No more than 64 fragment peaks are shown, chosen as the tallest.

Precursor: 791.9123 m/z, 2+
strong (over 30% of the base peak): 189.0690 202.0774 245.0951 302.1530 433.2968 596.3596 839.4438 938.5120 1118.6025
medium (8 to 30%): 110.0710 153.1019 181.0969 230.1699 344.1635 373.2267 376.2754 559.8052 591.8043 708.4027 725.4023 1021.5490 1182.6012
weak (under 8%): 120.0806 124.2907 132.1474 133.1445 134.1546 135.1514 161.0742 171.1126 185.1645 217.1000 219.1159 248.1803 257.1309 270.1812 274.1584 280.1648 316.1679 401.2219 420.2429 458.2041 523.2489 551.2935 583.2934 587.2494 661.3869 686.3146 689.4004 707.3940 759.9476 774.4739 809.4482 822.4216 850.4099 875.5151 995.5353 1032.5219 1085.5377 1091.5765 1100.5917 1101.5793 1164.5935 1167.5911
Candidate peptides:
1. MGLVPM(+15.99)VNEYGK(+229.16) (prob. 0.99)
Modified residues: oxidation on M6 and a TMT 6/10/11-plex tag on K12 | Matched intensity: 78%
Fragment matches: 376.2754 (y1), 433.2968 (y2), 596.3596 (y3), 725.4023 (y4), 839.4438 (y5), 938.5120 (y6), 1182.6012 (y8), 591.8043 (y8 2+), 189.0690 (b2), 302.1530 (b3), 401.2219 (b4), 707.3940 (y4-H2O), 822.4216 (y5-NH3), 1021.5490 (y7-CH4SO), 1118.6025 (y8-CH4SO), 1164.5935 (y8-H2O), 559.8052 (y8-CH4SO 2+), 583.2934 (y8-NH3 2+), 161.0742 (a2), 274.1584 (a3), 373.2267 (a4), 171.1126 (int(GL)), 217.1000 (int(PM(+15.99)-CO)), 245.0951 (int(PM(+15.99))), 270.1812 (int(GLV)), 344.1635 (int(VPM(+15.99))), 458.2041 (int(PM(+15.99)VN)), 587.2494 (int(PM(+15.99)VNE)), 230.1699 (whole tag)

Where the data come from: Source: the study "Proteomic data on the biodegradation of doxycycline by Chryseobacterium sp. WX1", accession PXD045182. The origin of the sample is Chryseobacterium sp. P567. Sample conditions: strain: WX1; material: cells; time: 24 h; medium: doxycycline degradation medium. Protein digestion was performed with trypsin. Fragment spectra were generated by HCD and measured on Orbitrap Exploris 480.